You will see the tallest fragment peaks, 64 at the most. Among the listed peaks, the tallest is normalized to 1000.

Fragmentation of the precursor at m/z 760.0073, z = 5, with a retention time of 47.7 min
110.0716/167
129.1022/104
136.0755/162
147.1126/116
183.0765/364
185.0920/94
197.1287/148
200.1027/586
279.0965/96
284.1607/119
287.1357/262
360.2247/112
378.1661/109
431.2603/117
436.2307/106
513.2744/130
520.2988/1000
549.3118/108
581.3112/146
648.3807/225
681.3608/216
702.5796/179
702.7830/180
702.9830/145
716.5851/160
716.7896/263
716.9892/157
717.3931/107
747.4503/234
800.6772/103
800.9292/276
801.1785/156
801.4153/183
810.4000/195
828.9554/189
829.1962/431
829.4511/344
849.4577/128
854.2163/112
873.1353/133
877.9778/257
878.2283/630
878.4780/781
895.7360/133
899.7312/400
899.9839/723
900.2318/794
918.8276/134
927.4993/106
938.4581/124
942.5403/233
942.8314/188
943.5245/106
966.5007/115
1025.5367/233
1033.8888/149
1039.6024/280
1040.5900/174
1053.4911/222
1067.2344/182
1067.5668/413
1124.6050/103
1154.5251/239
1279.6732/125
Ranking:
  AQSPVITTTAAHATDSALSRPTLSIQHPPSAAISIQR as its M+1 isotope [0.35]
  AQSPVITTTAAHATDSALSRPTLSIQ[Deamidated]HPPSAAISIQR [0.25]
  something unlisted [0.40]
Measured neutral mass: 3795.000 Da (M+1 peak)
Fragment assignments under the best match:
520.2988	y10²⁺
899.9839	y17-NH3²⁺
200.1027	b2
1067.5668	y31³⁺ iso1
183.0765	b2-NH3
1039.6024	y10
287.1357	b3
942.5403	y9
1067.2344	y31³⁺
702.7830	y34⁵⁺ iso1
702.5796	y34⁵⁺
110.0716	H immonium
702.9830	y34⁵⁺ iso2
918.8276	y26³⁺
873.1353	y25³⁺
849.4577	y24³⁺
284.1607	int. SPV

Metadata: Source organism: Homo sapiens. Peptides were generated by digestion with trypsin. Fragmentation mode: HCD.